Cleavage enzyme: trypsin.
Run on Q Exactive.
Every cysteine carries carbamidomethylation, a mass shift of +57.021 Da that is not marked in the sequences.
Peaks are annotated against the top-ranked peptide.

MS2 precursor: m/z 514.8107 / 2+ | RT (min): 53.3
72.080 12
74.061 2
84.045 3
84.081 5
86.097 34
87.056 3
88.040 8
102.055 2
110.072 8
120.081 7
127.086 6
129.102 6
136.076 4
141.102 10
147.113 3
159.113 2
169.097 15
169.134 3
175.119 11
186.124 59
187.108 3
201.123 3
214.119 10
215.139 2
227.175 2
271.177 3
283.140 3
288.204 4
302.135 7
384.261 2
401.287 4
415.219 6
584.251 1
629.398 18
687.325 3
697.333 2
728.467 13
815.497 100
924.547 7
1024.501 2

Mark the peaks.
immonium V 72.080, immonium L/I 86.097, a1 87.056, immonium D 88.040, int VS-CO 159.113, int VS-H2O 169.097, y1 175.119, a2 186.124, int VS 187.108, b2 214.119, int II 227.175, y2-NH3 271.177, b3-H2O 283.140, y2 288.204, int SVD 302.135, y3-NH3 384.261, y3 401.287, int SVDI 415.219, y5 629.398, y6 728.467, y7 815.497

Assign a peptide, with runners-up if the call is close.
1) NVSVDIILR 0.99

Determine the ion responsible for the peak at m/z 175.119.
The ion observed at m/z 175.119 is y1. It represents the last residue (R), charge 1+.

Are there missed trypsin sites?
No missed sites.

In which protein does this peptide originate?
Chromosomal replication initiator protein DnaA (dnaA, A0A0B7GSL8, Treponema phagedenis), residues 368 to 376.

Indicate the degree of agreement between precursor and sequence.
The m/z calculates to 514.8086, so the error is +4.1 ppm.